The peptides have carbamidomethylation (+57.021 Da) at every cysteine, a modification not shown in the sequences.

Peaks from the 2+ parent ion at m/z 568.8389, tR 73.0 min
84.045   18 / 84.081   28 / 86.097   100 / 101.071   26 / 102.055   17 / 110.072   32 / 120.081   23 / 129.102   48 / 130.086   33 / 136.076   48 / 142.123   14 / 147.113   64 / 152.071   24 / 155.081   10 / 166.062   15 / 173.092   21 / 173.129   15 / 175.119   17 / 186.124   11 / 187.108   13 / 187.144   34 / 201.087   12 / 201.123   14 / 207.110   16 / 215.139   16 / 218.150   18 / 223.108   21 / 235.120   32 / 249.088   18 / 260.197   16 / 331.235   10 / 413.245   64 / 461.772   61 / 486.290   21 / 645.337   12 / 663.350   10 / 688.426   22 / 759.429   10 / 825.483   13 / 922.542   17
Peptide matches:
1. LTPHELSVLK | 98%
Modified residues: none
Intensity explained: 66%
Backbone bonds with an ion: 5 of 9
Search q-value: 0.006
From protein: Alpha-2-macroglobulin RAP C-terminal domain-containing protein (5N226, G5EF26)
Position in protein: 236-245
Organism: Caenorhabditis elegans
Stretches of unproven order: L1-T2, E5-V8
Peak assignments:
84.045   18 [imm(E-H2O)] / 84.081   28 [imm(K-NH3)] / 86.097   100 [imm(L/I)] / 101.071   26 [?] / 102.055   17 [imm(E)] / 110.072   32 [imm(H)] / 120.081   23 [?] / 129.102   48 [y1-H2O] / 130.086   33 [y1-NH3] / 136.076   48 [?] / 142.123   14 [?] / 147.113   64 [y1] / 152.071   24 [?] / 155.081   10 [?] / 166.062   15 [?] / 173.092   21 [?] / 173.129   15 [int LS-CO] / 175.119   17 [?] / 186.124   11 [?] / 187.108   13 [int SV] / 187.144   34 [a2] / 201.087   12 [?] / 201.123   14 [int LS] / 207.110   16 [?] / 215.139   16 [b2] / 218.150   18 [?] / 223.108   21 [?] / 235.120   32 [int PH] / 249.088   18 [?] / 260.197   16 [y2] / 331.235   10 [?] / 413.245   64 [y7++] / 461.772   61 [y8++] / 486.290   21 [?] / 645.337   12 [?] / 663.350   10 [int PHELSV] / 688.426   22 [y6] / 759.429   10 [?] / 825.483   13 [y7] / 922.542   17 [y8]

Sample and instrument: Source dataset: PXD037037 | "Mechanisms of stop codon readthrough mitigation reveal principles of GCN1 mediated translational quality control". Species listed for the study: Caenorhabditis elegans and Homo sapiens. The proteins had been digested by trypsin. Instrument: Q Exactive HF, HCD.